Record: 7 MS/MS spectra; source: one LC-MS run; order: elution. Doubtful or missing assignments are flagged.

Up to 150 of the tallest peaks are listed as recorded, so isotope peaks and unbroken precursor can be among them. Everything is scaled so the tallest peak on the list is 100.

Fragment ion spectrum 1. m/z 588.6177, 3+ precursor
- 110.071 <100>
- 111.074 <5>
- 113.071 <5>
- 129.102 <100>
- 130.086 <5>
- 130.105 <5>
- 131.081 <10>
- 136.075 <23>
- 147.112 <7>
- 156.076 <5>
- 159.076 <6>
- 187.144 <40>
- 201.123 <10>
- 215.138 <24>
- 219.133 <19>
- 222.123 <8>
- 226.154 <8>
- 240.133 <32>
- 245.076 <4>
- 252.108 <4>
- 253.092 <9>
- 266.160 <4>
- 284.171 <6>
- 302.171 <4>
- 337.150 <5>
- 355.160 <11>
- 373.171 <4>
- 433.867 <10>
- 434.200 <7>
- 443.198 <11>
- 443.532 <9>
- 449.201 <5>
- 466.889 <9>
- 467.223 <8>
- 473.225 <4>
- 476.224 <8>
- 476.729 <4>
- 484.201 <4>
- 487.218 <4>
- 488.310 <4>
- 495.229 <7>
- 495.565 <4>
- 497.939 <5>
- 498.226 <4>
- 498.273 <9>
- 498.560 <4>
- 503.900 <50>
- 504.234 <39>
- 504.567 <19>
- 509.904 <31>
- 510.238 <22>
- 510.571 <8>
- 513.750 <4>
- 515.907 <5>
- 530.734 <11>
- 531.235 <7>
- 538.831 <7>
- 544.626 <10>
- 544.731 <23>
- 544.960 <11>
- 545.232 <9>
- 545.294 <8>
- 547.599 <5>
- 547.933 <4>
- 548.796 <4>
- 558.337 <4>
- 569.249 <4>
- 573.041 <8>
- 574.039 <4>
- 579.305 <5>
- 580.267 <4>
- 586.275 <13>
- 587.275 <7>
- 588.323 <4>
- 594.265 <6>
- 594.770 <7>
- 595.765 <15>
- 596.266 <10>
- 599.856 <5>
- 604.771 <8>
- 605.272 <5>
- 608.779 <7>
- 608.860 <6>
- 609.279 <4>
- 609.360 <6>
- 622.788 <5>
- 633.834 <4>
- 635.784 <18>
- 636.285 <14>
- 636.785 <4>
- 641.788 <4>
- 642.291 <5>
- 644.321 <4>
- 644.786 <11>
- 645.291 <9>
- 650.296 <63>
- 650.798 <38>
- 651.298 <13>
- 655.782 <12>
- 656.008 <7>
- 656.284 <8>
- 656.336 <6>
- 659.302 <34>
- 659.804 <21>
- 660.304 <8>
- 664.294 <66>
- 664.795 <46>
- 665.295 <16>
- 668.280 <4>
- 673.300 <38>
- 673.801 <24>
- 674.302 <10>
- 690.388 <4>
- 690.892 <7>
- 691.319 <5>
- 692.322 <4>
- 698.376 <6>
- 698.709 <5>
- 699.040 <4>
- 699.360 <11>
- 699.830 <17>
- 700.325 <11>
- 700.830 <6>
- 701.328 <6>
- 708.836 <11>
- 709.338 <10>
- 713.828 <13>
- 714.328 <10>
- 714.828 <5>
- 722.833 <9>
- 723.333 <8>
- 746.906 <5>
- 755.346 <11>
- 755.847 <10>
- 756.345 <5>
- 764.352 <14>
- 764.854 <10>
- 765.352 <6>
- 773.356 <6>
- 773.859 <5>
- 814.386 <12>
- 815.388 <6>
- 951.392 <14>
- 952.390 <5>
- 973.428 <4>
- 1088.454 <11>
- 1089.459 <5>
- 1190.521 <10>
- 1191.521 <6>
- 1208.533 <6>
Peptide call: EKDEYACRVNHVTLS [highly likely, 90%]
Peaks accounted for:
  219.133 y2
  373.171 b3
  1208.533 b10
  604.771 b10^2
  673.300 b11^2
  722.833 b12^2
  773.356 b13^2
  201.123 y2-H2O
  302.171 y3-H2O
  240.133 b2-H2O
  355.160 b3-H2O
  484.201 b4-H2O
  1190.521 b10-H2O
  595.765 b10-H2O^2
  664.294 b11-H2O^2
  713.828 b12-H2O^2
  764.352 b13-H2O^2
  473.225 int CRVN
  110.071 H immonium
  136.075 Y immonium
  111.074 H immonium isotope
  596.266 b10-H2O^2 isotope
  605.272 b10^2 isotope
  664.795 b11-H2O^2 isotope
  665.295 b11-H2O^2 2nd isotope
  673.801 b11^2 isotope
  674.302 b11^2 2nd isotope
  714.328 b12-H2O^2 isotope
  714.828 b12-H2O^2 2nd isotope
  723.333 b12^2 isotope
  764.854 b13-H2O^2 isotope
  765.352 b13-H2O^2 2nd isotope
  773.859 b13^2 isotope
  1191.521 b10-H2O isotope

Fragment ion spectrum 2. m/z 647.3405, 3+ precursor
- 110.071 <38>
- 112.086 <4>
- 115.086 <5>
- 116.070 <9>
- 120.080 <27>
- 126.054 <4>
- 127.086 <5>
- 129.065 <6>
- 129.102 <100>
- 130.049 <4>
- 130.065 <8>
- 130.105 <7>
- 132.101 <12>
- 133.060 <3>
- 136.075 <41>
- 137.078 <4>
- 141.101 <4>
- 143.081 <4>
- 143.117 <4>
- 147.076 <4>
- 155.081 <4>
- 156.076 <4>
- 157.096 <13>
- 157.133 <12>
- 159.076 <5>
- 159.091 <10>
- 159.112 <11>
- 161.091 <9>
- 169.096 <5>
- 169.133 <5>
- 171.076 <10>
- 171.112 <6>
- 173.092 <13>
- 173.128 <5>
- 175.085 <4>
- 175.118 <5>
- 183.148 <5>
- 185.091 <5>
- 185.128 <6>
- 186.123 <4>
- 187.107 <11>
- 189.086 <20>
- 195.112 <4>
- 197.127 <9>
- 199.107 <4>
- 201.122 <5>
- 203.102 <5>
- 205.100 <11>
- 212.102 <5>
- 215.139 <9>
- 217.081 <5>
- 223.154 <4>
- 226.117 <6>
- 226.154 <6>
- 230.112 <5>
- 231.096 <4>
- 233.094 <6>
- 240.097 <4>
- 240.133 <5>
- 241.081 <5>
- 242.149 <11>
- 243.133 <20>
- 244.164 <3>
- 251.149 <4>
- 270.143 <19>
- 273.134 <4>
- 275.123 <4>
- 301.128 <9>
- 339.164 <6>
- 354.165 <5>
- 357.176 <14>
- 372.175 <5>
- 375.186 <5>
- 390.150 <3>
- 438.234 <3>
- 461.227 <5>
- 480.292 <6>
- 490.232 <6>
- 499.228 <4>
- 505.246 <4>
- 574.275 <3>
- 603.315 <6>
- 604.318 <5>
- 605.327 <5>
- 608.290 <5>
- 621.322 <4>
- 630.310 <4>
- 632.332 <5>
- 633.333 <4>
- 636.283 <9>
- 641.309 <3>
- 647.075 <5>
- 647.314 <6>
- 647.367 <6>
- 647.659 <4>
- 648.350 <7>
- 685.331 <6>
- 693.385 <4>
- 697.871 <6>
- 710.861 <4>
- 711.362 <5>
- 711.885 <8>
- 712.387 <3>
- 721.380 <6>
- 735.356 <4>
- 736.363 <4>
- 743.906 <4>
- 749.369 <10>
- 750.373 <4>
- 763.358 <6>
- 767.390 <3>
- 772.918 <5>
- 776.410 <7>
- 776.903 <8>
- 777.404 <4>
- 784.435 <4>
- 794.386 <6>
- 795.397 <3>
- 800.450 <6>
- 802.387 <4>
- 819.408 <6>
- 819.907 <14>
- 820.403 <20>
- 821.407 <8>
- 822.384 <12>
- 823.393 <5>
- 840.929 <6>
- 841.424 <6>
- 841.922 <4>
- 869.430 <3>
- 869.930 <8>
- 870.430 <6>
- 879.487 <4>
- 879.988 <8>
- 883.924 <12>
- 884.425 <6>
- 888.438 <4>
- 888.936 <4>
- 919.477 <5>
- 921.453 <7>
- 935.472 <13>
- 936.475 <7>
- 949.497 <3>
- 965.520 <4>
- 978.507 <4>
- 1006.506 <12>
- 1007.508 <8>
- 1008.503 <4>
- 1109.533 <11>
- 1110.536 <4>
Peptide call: TMKELKAYKSELEEQL [highly likely, 90%]
Peaks accounted for:
  132.101 y1
  233.094 b2
  490.232 b4
  603.315 b5
  711.885 b12^2
  776.410 b13^2
  840.929 b14^2
  242.149 y2-H2O
  243.133 y2-NH3
  372.175 y3-NH3
  784.435 b7-H2O
  205.100 a2
  136.075 Y immonium
  137.078 Y immonium isotope
  604.318 b5 isotope
  712.387 b12^2 isotope
  841.424 b14^2 isotope
  841.922 b14^2 2nd isotope

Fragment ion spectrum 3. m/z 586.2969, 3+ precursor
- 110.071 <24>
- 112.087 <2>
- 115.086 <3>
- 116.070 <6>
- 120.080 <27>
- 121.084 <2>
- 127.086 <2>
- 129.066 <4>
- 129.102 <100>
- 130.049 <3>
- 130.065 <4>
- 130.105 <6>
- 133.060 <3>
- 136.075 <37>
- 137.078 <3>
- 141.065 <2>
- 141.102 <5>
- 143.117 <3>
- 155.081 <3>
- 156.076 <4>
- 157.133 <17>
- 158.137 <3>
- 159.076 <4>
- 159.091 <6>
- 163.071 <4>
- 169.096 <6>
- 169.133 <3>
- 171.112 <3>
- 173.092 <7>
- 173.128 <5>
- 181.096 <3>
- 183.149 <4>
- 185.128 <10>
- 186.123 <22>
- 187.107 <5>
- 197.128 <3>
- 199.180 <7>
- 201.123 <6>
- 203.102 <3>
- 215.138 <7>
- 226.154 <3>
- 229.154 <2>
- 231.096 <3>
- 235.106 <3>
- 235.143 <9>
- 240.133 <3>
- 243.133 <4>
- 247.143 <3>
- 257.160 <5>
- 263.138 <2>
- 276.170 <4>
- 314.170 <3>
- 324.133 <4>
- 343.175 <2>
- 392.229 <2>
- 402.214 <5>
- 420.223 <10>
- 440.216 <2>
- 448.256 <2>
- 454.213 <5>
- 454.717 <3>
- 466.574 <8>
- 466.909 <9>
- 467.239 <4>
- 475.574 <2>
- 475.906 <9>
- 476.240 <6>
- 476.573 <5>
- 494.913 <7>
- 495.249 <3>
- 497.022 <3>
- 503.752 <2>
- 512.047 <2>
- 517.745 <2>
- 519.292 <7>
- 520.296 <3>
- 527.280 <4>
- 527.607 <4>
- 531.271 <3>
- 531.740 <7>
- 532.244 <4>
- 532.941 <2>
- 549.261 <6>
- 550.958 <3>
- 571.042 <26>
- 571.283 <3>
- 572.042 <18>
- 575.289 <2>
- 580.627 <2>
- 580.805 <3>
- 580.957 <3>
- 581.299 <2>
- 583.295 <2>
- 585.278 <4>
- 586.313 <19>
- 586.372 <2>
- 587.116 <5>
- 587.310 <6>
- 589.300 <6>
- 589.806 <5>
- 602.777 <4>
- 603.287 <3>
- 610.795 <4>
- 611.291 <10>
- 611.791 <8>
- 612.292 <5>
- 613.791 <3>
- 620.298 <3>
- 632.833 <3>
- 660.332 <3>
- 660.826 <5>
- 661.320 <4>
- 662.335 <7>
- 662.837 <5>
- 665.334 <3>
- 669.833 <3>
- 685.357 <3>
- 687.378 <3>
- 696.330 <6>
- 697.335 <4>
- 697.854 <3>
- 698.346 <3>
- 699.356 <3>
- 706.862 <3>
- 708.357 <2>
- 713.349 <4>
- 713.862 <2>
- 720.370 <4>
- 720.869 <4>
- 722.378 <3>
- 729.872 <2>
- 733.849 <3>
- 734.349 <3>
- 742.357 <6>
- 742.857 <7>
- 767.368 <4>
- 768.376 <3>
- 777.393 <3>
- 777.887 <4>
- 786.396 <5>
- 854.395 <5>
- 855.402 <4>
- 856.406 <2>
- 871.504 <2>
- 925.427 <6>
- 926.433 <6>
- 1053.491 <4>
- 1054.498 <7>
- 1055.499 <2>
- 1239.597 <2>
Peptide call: none found

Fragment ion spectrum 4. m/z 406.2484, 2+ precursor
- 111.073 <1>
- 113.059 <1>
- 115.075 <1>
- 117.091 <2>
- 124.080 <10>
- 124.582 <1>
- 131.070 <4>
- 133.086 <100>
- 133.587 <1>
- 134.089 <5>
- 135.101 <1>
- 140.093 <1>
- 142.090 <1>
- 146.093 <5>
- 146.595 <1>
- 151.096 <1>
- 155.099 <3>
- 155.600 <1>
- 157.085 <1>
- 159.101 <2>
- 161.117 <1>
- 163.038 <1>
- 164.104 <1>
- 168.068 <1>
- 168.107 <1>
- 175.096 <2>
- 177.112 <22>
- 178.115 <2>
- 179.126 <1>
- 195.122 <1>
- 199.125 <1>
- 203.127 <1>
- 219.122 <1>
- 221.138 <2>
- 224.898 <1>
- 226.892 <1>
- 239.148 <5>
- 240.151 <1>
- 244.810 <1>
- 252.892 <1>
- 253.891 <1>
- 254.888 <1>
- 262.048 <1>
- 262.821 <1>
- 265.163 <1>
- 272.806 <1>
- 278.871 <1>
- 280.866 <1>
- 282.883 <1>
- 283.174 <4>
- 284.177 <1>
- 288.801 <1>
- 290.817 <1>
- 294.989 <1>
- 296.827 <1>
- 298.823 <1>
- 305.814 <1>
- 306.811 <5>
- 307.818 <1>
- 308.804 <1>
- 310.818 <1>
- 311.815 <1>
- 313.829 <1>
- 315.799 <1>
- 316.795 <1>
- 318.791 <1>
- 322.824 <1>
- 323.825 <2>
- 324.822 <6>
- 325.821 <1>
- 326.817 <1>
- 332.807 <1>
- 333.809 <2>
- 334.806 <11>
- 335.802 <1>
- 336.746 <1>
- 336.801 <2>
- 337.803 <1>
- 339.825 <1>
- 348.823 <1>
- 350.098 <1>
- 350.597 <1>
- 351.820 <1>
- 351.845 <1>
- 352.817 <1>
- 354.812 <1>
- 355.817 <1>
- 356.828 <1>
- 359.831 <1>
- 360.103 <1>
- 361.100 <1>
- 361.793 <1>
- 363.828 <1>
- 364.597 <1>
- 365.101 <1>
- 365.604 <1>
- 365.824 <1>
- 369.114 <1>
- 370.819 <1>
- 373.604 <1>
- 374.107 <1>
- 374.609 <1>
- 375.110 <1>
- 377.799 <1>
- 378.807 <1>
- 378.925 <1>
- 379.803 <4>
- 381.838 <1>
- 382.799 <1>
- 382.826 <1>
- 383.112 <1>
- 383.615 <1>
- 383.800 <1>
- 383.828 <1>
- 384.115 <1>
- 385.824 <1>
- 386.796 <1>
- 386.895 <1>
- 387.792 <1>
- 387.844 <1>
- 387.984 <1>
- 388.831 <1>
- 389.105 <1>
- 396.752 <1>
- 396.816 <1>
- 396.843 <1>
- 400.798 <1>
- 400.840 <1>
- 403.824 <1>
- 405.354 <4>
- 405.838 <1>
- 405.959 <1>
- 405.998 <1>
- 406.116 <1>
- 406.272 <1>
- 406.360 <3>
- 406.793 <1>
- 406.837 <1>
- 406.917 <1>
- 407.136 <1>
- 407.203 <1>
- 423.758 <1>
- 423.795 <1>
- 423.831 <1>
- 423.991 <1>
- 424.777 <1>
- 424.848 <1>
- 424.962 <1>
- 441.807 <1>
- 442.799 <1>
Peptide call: no peptide assigned

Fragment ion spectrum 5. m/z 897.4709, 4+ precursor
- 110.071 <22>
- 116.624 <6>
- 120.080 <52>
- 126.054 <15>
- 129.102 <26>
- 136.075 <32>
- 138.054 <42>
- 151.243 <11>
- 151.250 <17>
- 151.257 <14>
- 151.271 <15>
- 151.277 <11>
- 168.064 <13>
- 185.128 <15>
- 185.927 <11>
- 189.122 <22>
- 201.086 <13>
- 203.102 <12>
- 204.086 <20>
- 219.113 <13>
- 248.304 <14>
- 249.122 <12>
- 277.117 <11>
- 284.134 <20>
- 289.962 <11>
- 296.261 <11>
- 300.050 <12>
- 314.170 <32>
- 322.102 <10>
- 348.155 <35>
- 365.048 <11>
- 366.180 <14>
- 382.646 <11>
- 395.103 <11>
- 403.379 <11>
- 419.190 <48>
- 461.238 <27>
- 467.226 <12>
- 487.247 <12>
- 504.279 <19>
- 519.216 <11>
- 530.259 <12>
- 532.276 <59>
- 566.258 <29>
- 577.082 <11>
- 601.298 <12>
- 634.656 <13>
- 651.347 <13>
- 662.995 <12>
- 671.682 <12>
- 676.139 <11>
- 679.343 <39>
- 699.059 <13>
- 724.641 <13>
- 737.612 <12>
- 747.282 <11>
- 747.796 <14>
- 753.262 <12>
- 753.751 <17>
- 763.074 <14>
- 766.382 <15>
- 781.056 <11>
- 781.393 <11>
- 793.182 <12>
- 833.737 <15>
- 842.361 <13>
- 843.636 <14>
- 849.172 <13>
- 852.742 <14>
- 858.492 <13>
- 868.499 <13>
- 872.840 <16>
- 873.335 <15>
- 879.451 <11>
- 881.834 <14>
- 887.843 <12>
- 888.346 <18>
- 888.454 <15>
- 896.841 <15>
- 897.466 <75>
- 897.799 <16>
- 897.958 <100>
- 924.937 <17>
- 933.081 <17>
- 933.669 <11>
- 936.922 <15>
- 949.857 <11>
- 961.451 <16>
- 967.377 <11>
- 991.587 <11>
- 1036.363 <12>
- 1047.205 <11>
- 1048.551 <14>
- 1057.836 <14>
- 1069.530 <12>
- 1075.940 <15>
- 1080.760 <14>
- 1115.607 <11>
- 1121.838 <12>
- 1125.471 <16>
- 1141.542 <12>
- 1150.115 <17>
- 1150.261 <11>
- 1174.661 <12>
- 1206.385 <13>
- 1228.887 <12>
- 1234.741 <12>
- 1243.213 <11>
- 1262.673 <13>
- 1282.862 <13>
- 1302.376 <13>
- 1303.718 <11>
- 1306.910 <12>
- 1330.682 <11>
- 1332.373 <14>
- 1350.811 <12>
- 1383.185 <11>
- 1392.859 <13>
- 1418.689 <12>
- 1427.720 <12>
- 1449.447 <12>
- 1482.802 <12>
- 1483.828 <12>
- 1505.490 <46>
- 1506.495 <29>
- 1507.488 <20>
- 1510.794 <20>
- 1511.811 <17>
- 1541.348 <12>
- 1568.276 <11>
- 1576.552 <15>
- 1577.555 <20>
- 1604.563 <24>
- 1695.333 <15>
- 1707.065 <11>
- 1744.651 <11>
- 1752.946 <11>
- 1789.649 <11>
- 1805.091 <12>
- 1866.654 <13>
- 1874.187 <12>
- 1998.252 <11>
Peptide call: not identified

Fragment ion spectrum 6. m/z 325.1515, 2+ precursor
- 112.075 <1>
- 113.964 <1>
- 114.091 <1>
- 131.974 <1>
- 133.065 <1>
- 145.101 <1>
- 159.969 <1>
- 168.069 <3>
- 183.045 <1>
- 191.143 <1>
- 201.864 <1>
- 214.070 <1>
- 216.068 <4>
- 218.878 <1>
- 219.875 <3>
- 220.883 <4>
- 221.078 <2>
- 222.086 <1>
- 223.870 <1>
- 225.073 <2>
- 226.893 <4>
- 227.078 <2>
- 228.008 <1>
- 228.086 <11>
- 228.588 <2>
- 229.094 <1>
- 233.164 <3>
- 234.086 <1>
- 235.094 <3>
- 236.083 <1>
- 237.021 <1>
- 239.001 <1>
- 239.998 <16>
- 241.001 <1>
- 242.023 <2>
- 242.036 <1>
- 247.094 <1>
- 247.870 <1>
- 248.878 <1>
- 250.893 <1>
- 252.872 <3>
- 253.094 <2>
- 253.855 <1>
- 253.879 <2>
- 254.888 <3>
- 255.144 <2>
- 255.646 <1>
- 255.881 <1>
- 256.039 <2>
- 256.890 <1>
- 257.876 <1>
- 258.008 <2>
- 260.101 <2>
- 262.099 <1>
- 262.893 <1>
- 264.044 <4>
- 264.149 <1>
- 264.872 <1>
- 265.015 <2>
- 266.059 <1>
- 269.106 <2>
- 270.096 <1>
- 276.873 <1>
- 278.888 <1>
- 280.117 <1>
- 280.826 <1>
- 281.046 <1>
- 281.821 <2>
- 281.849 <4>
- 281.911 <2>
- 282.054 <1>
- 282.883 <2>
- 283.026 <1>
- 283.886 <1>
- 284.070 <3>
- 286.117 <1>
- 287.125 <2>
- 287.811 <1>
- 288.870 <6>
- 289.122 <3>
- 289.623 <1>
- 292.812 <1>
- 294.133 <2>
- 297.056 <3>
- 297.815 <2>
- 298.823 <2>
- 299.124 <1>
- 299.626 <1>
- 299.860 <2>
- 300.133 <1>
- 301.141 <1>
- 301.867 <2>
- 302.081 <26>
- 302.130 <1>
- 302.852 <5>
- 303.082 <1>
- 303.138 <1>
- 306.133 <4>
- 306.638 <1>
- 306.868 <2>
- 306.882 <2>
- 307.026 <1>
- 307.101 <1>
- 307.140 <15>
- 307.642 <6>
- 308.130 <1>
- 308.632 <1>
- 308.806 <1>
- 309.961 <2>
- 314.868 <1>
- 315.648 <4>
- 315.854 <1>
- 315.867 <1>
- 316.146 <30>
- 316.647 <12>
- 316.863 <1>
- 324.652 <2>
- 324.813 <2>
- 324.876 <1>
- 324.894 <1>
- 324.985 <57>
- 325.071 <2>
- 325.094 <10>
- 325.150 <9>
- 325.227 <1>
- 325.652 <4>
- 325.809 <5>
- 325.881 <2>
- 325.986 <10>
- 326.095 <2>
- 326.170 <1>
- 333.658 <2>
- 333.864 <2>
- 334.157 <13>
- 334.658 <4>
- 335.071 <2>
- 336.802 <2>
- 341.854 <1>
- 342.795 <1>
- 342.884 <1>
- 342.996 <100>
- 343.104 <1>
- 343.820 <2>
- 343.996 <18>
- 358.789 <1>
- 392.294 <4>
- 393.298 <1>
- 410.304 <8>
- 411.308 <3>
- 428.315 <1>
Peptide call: none found

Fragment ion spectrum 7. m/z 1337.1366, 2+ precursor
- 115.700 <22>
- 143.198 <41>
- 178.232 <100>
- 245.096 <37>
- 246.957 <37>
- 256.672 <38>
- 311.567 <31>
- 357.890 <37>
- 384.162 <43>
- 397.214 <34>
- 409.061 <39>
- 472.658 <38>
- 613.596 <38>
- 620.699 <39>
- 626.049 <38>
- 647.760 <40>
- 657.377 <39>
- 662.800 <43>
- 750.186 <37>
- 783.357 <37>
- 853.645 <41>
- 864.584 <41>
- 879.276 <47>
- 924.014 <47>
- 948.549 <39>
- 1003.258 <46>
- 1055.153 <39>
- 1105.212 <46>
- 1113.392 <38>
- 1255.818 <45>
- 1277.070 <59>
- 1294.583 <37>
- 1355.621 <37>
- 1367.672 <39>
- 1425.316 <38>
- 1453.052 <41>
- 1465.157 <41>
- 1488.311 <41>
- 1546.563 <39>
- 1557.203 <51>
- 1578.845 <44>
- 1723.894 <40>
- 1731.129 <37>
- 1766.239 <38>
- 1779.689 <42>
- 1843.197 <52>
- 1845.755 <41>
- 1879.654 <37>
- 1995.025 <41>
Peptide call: unassigned

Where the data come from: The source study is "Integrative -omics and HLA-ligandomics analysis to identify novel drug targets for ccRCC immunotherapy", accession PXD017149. The sample was taken from Homo sapiens. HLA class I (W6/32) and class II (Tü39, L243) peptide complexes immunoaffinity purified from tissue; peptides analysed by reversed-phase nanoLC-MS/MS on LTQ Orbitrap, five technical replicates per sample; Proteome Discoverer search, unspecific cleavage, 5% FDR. Recorded for this sample: material: tumor tissue; clinical group: clear cell renal cell carcinoma; extract: HLA class II peptides (Tü39 and L243 immunoprecipitation). Protease treatment was omitted before the peptides were measured. The instrument was LTQ Orbitrap, and the fragmentation method was HCD.